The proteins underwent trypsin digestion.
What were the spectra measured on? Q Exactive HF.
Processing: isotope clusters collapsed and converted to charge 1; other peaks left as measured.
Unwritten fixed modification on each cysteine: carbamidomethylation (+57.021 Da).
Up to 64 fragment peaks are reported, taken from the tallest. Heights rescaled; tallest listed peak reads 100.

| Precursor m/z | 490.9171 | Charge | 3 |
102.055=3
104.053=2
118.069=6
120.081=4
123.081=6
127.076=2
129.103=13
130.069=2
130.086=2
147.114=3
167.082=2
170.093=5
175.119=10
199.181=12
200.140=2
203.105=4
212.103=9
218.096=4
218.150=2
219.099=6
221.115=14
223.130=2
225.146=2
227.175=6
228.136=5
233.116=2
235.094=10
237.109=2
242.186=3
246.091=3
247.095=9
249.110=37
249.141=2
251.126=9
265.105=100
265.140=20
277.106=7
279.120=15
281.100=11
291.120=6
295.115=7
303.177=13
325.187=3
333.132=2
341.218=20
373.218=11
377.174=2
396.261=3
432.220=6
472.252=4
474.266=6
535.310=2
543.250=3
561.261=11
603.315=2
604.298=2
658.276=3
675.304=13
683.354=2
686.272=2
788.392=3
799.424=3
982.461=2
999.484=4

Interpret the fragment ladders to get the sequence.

With a charge of 3+, the precursor at m/z 490.9171 amounts to 1469.729 Da as a neutral molecule.

The y ions, taken from the C-terminus, build up from water plus a proton (19.018):
y1 175.119: +156.101 = R
y2 303.177: +128.058 = Q
y3 432.220: +129.043 = E
y4 561.261: +129.041 = E
y5 675.304: +114.043 = N
y6 788.392: +113.088 = L/I
y8 999.484: +211.092 = a gap consistent with N + P
Step from the last y ion to MH+: 471.25 = residues left unassigned

With a proton (1.007) as the starting point, the b ladder from the N-terminus reads:
b2 227.175: +226.168 = possibly L/I + L/I
b3 341.218: +114.043 = N
b(n) 683.354: +342.136 = residues left unassigned

b 341.218 plus y 999.484 differs from the neutral mass plus two protons by 131.04 = M

Combined: <gap 226.168>NM<gap 211.092>LNEEQR. These steps give only the mass of each gap. Mass does not tell L from I, so L stands for either.

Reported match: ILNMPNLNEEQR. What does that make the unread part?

IL weighs 226.168, for the gap of 226.168.
PN weighs 211.096, for the gap of 211.092.
Whole peptide: calculated 1469.730 Da, measured 1469.729.

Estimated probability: 99%
Assignments: [(102.06, "imm E"), (104.05, "imm M"), (175.12, "y1"), (199.18, "a2"), (227.18, "b2"), (303.18, "y2"), (325.19, "int(PNL)"), (341.22, "b3"), (432.22, "y3"), (543.25, "y4-H2O"), (561.26, "y4"), (658.28, "y5-NH3"), (675.30, "y5"), (683.35, "b6"), (788.39, "y6"), (982.46, "y8-NH3"), (999.48, "y8")]